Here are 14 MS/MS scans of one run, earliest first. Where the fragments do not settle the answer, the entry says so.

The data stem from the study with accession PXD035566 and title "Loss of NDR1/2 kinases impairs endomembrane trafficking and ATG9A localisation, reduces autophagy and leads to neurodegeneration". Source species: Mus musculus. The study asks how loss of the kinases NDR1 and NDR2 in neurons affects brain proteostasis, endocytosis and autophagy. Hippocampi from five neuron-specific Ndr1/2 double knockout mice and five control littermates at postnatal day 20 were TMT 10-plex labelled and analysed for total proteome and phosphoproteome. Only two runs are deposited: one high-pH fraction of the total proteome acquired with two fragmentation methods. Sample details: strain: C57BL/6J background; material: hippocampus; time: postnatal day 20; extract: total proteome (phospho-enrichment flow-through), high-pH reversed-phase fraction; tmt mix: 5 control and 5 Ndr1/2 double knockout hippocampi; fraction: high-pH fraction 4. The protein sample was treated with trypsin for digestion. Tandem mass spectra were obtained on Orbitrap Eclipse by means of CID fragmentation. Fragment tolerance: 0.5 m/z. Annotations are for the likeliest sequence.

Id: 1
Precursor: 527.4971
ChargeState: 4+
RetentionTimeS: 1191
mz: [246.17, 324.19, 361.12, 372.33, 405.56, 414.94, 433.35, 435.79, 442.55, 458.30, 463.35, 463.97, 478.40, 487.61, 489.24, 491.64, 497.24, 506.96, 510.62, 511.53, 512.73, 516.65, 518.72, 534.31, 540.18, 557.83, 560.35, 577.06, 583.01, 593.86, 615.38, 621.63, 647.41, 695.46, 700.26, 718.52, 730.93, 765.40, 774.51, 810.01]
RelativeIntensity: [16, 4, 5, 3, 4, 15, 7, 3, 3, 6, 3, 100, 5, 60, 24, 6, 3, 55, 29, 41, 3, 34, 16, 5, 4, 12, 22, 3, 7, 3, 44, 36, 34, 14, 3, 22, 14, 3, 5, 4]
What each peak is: 246.17 -> y2 | 324.19 -> y6²⁺ | 414.94 -> b8³⁺ | 433.35 -> y8²⁺ | 463.97 -> b9³⁺ | 487.61 -> b10³⁺ | 489.24 -> y4 | 497.24 -> y9²⁺ | 516.65 -> b11³⁺ | 557.83 -> b7²⁺ | 560.35 -> y5 | 621.63 -> b14³⁺ or b8²⁺ | 647.41 -> y6 | 695.46 -> b9²⁺ | 700.26 -> y7-H2O | 718.52 -> y7 or y13-H2O²⁺ | 730.93 -> b10²⁺ | 774.51 -> b11²⁺ | 810.01 -> b12²⁺
Best hit: [+229.1629]-MRHEAPM[+31.9898]QM[+15.9949]ASAQDAR (possible) / [+229.1629]-M[+31.9898]RHEAPMQM[+15.9949]ASAQDAR (unlikely)
The site of the modification is ambiguous.

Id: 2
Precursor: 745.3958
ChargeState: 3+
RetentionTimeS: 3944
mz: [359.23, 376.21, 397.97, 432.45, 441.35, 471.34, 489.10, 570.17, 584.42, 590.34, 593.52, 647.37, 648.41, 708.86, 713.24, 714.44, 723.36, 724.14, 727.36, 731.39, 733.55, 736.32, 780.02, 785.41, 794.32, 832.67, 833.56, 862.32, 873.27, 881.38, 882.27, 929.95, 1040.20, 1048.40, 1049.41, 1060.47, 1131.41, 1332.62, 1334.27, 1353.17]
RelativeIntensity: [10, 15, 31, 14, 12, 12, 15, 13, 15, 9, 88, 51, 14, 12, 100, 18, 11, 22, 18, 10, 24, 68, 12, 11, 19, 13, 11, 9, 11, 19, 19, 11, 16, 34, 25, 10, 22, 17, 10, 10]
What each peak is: 376.21 -> y1 | 441.35 -> y6²⁺ | 471.34 -> b2 or y2-H2O | 489.10 -> y2 | 570.17 -> b3 | 584.42 -> y9-H2O²⁺ | 590.34 -> y3 | 593.52 -> y9²⁺ | 647.37 -> y4 | 648.41 -> y4+i | 794.32 -> b12²⁺ | 832.67 -> y13²⁺ | 862.32 -> b5 | 881.38 -> y6 | 882.27 -> y14²⁺ | 1048.40 -> b7 | 1049.41 -> b7+i
Best hit: [+229.1629]-QLVYEADGC[+57.0215]SPHGTLK[+229.1629] as its M+1 isotope (confident)

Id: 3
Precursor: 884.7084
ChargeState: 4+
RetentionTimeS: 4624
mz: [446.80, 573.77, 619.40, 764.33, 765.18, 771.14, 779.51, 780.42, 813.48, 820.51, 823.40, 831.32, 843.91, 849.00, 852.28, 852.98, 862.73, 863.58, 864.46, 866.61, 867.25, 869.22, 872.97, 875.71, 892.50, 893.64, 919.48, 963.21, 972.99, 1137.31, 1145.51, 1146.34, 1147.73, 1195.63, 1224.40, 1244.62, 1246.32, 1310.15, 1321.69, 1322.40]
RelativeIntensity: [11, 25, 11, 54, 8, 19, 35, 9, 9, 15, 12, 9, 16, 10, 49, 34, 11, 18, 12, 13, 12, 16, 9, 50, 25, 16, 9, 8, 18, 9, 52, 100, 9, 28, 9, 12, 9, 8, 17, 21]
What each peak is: 446.80 -> b6²⁺ | 573.77 -> b9²⁺ or y8²⁺ | 619.40 -> y4 | 764.33 -> y18³⁺ | 779.51 -> b5 or y5 | 892.50 -> b6 | 893.64 -> b6+i | 919.48 -> y23³⁺ or b23³⁺ | 1145.51 -> y8 or y18²⁺ | 1244.62 -> b10 | 1310.15 -> b22²⁺ | 1321.69 -> y22²⁺
Best hit: [+229.1629]-HLEGLLPVGVPTTDTQRTEDTQHC[+57.0215]GEGK[+229.1629] as its M+2 isotope (probable)

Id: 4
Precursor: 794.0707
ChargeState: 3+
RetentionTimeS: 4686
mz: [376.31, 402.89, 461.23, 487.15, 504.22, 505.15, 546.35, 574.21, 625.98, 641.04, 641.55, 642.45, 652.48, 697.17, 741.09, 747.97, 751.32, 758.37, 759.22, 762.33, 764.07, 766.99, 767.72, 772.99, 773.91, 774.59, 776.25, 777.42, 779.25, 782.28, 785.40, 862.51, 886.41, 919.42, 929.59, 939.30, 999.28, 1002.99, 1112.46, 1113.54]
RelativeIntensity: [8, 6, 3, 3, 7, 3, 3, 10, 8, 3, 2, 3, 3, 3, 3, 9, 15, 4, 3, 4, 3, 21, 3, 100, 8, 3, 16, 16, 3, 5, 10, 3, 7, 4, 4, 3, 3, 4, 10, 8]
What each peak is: 376.31 -> y1 | 504.22 -> y2 | 505.15 -> y2+i | 747.97 -> y9²⁺ | 862.51 -> y11²⁺ | 886.41 -> b6 | 1002.99 -> b14²⁺ | 1112.46 -> b8 | 1113.54 -> b8+i
Best hit: [+229.1629]-IAENNDLLW[+15.9949]M[+15.9949]DYHQK[+229.1629] (likely)

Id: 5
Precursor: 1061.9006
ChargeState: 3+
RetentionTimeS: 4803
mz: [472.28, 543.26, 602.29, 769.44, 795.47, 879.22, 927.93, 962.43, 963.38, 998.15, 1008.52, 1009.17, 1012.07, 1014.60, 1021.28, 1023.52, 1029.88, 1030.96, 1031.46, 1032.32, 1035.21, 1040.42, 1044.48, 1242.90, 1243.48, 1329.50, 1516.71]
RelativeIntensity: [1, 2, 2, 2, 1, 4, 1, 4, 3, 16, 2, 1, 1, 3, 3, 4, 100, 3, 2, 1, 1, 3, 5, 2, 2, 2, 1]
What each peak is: 602.29 -> y3 | 962.43 -> y7-H3PO4 | 998.15 -> b16²⁺ | 1014.60 -> b9
Best hit: [+229.1629]-AAVGVTGNDITTPPNK[+229.1629]EPPPS[+79.9663]PEK[+229.1629] (probable)

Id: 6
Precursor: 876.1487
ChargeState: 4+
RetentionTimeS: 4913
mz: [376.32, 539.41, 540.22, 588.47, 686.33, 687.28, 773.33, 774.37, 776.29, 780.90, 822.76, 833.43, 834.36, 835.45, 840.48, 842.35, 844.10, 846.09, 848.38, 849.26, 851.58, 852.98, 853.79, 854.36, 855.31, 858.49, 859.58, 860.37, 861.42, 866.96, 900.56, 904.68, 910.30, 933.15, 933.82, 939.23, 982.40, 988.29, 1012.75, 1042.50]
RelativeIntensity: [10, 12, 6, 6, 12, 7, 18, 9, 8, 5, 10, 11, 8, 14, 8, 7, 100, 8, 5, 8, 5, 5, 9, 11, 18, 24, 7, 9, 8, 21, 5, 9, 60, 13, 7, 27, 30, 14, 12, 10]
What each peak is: 376.32 -> y1 | 539.41 -> y2 | 588.47 -> b7²⁺ | 686.33 -> y3 or b3 | 773.33 -> y4 | 774.37 -> y4+i | 910.30 -> b20³⁺ | 939.23 -> b21³⁺ | 988.29 -> b22³⁺ | 1042.50 -> b6-H2O or b23³⁺
Best hit: [+229.1629]-YRHNYPDLTDQDC[+57.0215]NGDM[+15.9949]C[+57.0215]NLSFYK[+229.1629] as its M+1 isotope (likely)

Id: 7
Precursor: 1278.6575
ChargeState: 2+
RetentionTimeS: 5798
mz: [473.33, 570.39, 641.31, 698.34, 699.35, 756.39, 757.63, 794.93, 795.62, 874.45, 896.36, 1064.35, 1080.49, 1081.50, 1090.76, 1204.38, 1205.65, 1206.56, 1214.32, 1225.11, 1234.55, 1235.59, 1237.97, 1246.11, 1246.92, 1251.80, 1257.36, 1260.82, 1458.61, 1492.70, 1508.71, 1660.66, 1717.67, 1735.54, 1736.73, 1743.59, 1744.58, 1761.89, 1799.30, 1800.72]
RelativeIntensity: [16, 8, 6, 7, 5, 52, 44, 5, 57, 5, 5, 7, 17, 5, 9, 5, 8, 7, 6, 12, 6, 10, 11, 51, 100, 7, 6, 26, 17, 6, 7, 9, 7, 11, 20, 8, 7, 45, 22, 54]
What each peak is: 473.33 -> y2 | 698.34 -> y4 | 795.62 -> y5 | 874.45 -> b5 | 896.36 -> y6 | 1080.49 -> y7-H2O | 1090.76 -> y17-H2O²⁺ | 1458.61 -> b11 | 1508.71 -> y11 | 1660.66 -> b12 | 1743.59 -> b13-H2O | 1744.58 -> b13-H2O+i | 1761.89 -> b13
Best hit: [+229.1629]-EWSLESSPAQNW[+15.9949]TPPQPK[+229.1629] (possible)

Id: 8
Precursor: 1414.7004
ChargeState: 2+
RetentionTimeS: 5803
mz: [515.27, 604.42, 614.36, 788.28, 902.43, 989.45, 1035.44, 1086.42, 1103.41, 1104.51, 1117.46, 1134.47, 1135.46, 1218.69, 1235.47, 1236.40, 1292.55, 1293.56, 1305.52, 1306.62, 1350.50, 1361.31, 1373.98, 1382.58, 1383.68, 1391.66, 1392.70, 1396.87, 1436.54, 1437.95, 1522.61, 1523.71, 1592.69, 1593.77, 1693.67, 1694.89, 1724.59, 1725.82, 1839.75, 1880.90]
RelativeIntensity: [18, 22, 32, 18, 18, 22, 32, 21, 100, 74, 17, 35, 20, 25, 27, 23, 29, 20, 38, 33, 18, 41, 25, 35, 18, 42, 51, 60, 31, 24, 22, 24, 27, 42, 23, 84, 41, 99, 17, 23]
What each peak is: 515.27 -> b3 | 604.42 -> y3 | 614.36 -> b4 | 788.28 -> b6 | 902.43 -> y6 | 989.45 -> y7 | 1035.44 -> b8 | 1086.42 -> y8-NH3 | 1103.41 -> y8 | 1104.51 -> y8+i | 1117.46 -> b9-NH3 | 1134.47 -> b9 | 1135.46 -> b9+i | 1218.69 -> y9 or b10-NH3 | 1235.47 -> b10 | 1236.40 -> b10+i | 1292.55 -> b11 | 1293.56 -> b11+i | 1305.52 -> y10 | 1306.62 -> y10+i | 1391.66 -> b12 | 1436.54 -> y11 | 1522.61 -> b13 | 1523.71 -> b13+i | 1592.69 -> y13 | 1693.67 -> y14 | 1724.59 -> b15
Best hit: [+229.1629]-N[+0.9840]GLVSSC[+57.0215]SVTGVMSDNSGQLNNK[+229.1629] as its M+1 isotope (probable)

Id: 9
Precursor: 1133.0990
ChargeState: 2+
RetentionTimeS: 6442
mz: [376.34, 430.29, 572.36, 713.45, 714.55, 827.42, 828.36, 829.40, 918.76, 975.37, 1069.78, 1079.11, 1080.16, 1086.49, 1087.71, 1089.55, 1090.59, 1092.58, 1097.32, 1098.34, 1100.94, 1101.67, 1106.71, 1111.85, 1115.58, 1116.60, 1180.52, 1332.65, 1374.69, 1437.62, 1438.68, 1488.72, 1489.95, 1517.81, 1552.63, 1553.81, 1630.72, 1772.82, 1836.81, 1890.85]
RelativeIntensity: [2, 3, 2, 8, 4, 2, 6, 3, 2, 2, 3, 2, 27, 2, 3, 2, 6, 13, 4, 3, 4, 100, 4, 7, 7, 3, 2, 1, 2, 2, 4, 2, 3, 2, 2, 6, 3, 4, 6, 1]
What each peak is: no assignments
Best hit: not identified

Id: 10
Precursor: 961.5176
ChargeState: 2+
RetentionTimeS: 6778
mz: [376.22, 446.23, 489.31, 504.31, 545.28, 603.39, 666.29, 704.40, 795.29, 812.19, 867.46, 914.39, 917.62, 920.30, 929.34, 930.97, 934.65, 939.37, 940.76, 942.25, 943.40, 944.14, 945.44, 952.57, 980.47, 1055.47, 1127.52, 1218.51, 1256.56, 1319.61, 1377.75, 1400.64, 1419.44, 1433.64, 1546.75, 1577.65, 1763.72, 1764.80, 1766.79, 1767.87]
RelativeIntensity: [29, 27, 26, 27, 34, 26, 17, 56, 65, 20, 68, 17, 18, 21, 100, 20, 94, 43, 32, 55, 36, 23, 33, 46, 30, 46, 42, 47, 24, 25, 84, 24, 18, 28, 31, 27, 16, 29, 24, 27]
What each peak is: 376.22 -> y1 | 504.31 -> y2 | 603.39 -> y3 | 666.29 -> b4 | 704.40 -> y4 | 795.29 -> b5 | 867.46 -> y5 | 914.39 -> a6 | 942.25 -> b6 | 943.40 -> b6+i | 952.57 -> precursor-H2O²⁺ | 980.47 -> y6 | 1055.47 -> b7 | 1127.52 -> y7 | 1218.51 -> b8 | 1256.56 -> y8 | 1319.61 -> b9 | 1400.64 -> b10-H2O | 1546.75 -> b11 | 1577.65 -> y11
Best hit: [+229.1629]-N[+0.9840]GTYEFLYTVQK[+229.1629] (confident)

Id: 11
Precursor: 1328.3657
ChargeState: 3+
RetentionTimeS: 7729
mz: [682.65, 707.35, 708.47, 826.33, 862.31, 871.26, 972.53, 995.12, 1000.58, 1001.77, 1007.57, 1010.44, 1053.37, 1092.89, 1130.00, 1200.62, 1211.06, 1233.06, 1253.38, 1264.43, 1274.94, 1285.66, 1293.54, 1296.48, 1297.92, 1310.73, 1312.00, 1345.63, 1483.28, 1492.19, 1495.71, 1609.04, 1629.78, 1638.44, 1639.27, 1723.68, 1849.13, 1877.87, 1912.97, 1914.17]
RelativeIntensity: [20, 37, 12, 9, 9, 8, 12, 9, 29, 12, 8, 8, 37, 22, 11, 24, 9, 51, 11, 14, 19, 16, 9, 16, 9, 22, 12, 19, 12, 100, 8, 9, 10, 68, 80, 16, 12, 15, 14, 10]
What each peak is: 682.65 -> y9²⁺ | 707.35 -> b5 | 708.47 -> b5+i | 972.53 -> a8 | 995.12 -> b18-H2O²⁺ or y27³⁺ | 1000.58 -> b8 | 1001.77 -> b8+i | 1007.57 -> y6 | 1053.37 -> y18²⁺ | 1092.89 -> y30³⁺ | 1200.62 -> y33³⁺ | 1233.06 -> y34³⁺ | 1293.54 -> b11 | 1296.48 -> y23²⁺ | 1345.63 -> y24²⁺ or y9-H2O | 1492.19 -> y27²⁺ | 1638.44 -> y30²⁺ | 1877.87 -> b17
Best hit: [+229.1629]-GPPPEPPVPPVPGVSEDEAGGPGSADRAEIELLYK[+229.1629] as its M+1 isotope (possible)

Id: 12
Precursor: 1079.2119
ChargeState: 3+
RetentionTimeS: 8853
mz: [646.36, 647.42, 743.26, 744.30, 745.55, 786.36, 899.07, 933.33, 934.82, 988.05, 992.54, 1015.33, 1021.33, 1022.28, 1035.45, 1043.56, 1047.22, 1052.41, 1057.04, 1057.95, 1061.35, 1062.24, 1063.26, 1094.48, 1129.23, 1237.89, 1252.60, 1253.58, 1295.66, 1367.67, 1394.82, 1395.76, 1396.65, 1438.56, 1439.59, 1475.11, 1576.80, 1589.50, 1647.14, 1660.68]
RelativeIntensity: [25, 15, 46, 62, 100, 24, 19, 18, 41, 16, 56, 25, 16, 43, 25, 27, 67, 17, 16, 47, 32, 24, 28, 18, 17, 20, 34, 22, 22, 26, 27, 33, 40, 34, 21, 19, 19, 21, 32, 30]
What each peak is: 646.36 -> y5 | 744.30 -> y6-NH3 | 786.36 -> b5 | 933.33 -> b6 | 934.82 -> b15²⁺ | 992.54 -> b16²⁺ | 1021.33 -> b17²⁺ | 1035.45 -> y19-NH3²⁺ or y19-H2O²⁺ | 1094.48 -> y9 | 1252.60 -> y11 | 1253.58 -> y11+i | 1295.66 -> b22²⁺ | 1367.67 -> y12 | 1438.56 -> y13 | 1439.59 -> y13+i | 1475.11 -> b25²⁺
Best hit: [+229.1629]-VEQAEFSELN[+0.9840]LVAHADGTYAVDMQVLR (possible) / [+229.1629]-VEQAEFSELNLVAHADGTYAVDMQVLR as its M+1 isotope (unlikely)
The extra dalton could be deamidation or an isotope peak.

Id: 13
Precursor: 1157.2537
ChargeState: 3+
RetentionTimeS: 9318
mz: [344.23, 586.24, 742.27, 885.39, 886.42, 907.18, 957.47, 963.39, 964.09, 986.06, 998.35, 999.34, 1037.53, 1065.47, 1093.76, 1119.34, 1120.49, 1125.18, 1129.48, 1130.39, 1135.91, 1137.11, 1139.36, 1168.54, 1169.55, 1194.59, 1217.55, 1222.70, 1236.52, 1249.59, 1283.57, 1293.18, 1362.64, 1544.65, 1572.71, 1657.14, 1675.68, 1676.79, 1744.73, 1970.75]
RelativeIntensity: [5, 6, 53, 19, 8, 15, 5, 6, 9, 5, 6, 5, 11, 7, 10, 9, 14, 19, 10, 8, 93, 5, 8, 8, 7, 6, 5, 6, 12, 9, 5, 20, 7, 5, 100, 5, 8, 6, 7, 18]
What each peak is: 586.24 -> y4 | 885.39 -> y7 | 886.42 -> y7+i | 907.18 -> b15²⁺ | 963.39 -> b16²⁺ | 998.35 -> y8 | 999.34 -> y8+i | 1093.76 -> b18²⁺ | 1168.54 -> y10 | 1169.55 -> y10+i | 1217.55 -> b10 | 1236.52 -> b21²⁺ | 1283.57 -> y11 | 1675.68 -> b14 | 1676.79 -> b14+i
Best hit: [+229.1629]-LSNVISSATDTEEVHIM[+15.9949]LDGLLPSDTYFR as its M+1 isotope (likely) / [+229.1629]-LSN[+0.9840]VISSATDTEEVHIM[+15.9949]LDGLLPSDTYFR (unlikely)
The extra dalton could be deamidation or an isotope peak.

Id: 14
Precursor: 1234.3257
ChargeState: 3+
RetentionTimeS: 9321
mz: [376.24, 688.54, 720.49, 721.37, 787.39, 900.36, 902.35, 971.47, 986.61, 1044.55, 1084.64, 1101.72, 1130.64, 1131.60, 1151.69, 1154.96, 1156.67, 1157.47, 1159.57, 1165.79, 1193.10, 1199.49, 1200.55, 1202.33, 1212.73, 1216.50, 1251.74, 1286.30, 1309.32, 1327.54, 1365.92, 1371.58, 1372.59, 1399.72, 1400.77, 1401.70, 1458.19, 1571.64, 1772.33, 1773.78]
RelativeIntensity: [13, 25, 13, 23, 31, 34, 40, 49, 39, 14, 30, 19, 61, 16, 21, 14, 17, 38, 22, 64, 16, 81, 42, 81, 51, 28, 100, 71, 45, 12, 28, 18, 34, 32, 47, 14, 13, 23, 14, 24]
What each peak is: 376.24 -> y1 | 787.39 -> b5 | 900.36 -> b6 | 902.35 -> y6 | 971.47 -> b7 | 986.61 -> y16²⁺ | 1084.64 -> b8 | 1101.72 -> y18²⁺ | 1130.64 -> y8 | 1131.60 -> y8+i | 1151.69 -> b19²⁺ | 1156.67 -> y19-H2O²⁺ | 1165.79 -> y19²⁺ | 1199.49 -> b9 | 1200.55 -> b9+i | 1251.74 -> y21²⁺ | 1286.30 -> b22²⁺ | 1309.32 -> y22²⁺ | 1365.92 -> y23²⁺ | 1371.58 -> b11 | 1399.72 -> y11 | 1458.19 -> y25²⁺ | 1571.64 -> y27²⁺ or b27²⁺
Best hit: [+229.1629]-LSEEVLALN[+0.9840]GDQTEGIFRVPGDIDEVNALK[+229.1629] (confident)